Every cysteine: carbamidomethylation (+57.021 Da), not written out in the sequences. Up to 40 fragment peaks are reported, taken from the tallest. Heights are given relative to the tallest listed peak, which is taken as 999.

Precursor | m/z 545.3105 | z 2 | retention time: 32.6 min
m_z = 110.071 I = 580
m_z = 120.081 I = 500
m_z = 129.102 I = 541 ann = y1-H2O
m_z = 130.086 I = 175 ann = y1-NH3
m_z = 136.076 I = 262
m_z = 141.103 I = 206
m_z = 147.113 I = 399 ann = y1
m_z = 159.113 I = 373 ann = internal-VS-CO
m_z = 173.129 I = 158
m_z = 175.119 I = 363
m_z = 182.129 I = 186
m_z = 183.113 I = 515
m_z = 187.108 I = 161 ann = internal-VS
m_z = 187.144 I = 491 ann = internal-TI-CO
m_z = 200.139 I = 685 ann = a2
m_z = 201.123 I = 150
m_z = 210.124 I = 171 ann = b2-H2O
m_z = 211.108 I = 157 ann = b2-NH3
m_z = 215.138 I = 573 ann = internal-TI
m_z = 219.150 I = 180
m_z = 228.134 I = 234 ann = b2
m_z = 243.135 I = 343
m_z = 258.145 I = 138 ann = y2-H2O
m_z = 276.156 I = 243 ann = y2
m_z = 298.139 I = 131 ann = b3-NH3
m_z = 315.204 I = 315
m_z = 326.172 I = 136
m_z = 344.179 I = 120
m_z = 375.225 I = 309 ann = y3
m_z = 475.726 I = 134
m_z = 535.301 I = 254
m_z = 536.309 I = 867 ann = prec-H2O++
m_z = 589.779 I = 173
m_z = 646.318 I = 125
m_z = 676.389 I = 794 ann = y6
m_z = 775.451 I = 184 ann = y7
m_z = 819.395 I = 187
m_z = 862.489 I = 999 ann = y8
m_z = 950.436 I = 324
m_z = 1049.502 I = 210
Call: QVSVSTIVEK
Estimated confidence: 99%
Modified residues: none; Chemical formula: C47H84N12O17; Monoisotopic mass: 1088.6077 Da; Error: -1.2 ppm; Bonds covered: 6 of 9; Protein match: Nesprin-1 (Syne1, Q6ZWR6); Location: 4184-4193; Taxon: Mus musculus; Residues whose order the peaks leave open: Q1-V2, S5-I7

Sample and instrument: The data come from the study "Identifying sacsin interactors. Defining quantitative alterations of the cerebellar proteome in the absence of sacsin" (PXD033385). The study's record names Homo sapiens and Mus musculus. Sample details: strain: C57BL/6; material: cerebellum; genotype: Sacs knockout; extract: whole tissue lysate (8 M urea); method: Orbitrap Exploris 480. Proteins were cut into peptides with trypsin. The fragmentation method was HCD.